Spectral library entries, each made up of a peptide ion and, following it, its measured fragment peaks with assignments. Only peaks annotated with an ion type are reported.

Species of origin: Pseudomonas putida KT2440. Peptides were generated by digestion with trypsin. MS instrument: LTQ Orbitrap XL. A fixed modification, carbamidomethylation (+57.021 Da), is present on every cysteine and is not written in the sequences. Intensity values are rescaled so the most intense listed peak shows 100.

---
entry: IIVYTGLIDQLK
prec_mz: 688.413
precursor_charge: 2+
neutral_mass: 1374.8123
m_z: [129.102, 136.076, 199.180, 227.175, 235.144, 263.137, 326.244, 388.256, 503.281, 616.363, 786.469, 887.520, 1050.577, 1149.646]
ab: [2, 19, 100, 95, 13, 4, 18, 2, 14, 7, 26, 34, 41, 47]
ann: ["y1-H2O+", "Imm-Y", "a2+", "b2+", "int(VY-CO)", "int(VY)", "b3+", "y3+", "y4+", "y5+", "y7+", "y8+", "y9+", "y10+"]
Probability: 99%

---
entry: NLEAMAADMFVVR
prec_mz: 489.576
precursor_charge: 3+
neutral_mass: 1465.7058
m_z: [104.053, 120.081, 175.119, 200.139, 228.134, 257.161, 274.187, 357.174, 373.255, 428.213, 520.323, 630.286, 651.360]
ab: [75, 61, 40, 34, 21, 3, 25, 13, 69, 22, 100, 14, 24]
ann: ["Imm-M", "Imm-F", "y1+", "a2+", "b2+", "y2-NH3+", "y2+", "b3+", "y3+", "b4+", "y4+", "b6+", "y5+"]
Probability: 99%